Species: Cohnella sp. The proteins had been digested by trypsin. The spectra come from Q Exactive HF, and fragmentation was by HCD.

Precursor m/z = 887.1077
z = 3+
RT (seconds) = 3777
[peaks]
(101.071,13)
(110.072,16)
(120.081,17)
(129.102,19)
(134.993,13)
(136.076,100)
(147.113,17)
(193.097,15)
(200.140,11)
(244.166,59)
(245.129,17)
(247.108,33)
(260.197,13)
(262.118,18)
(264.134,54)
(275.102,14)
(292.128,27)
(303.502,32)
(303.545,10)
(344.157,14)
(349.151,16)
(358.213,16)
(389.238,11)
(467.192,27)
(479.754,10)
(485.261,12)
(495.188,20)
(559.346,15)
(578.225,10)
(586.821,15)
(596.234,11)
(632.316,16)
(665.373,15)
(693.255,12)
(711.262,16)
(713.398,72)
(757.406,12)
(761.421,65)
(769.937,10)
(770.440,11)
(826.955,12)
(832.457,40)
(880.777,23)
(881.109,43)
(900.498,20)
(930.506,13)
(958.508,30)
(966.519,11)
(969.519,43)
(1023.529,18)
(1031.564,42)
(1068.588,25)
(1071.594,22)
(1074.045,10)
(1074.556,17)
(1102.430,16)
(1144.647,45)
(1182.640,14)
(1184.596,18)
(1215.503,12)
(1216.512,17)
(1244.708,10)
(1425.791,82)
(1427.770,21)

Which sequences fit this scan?
  EYGYTDMFNIPFIVHAPGVTYPK | 99%

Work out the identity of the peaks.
{"136.076": "Imm-Y", "1425.791": "y13", "713.398": "y13(2+)", "761.421": "y7", "244.166": "y2", "969.519": "y9", "881.109": "precursor-18(3+)", "832.457": "y8", "1068.588": "y10", "900.498": "y16(2+)", "495.188": "b4-18", "129.102": "y1-18", "262.118": "int FN", "1023.529": "y18(2+)", "120.081": "Imm-F", "1216.512": "b10-18", "147.113": "y1", "1074.556": "y19(2+) isotope", "245.129": "int PF", "358.213": "int IPF", "110.072": "Imm-H", "711.262": "b6-18", "665.373": "int PFIVHA", "275.102": "b2-18", "826.955": "y15(2+)", "485.261": "y9(2+)", "770.440": "y14(2+) isotope", "596.234": "b5-18", "769.937": "y14(2+)", "1074.045": "y19(2+)"}

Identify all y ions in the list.
y1, y2, y7, y8, y9, y10, y13, y14, y15, y16, y18 and y19.

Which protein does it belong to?
LTA synthase family protein (KB449_26635, A0ABT6TNX4, Cohnella hashimotonis), residues 487 to 509.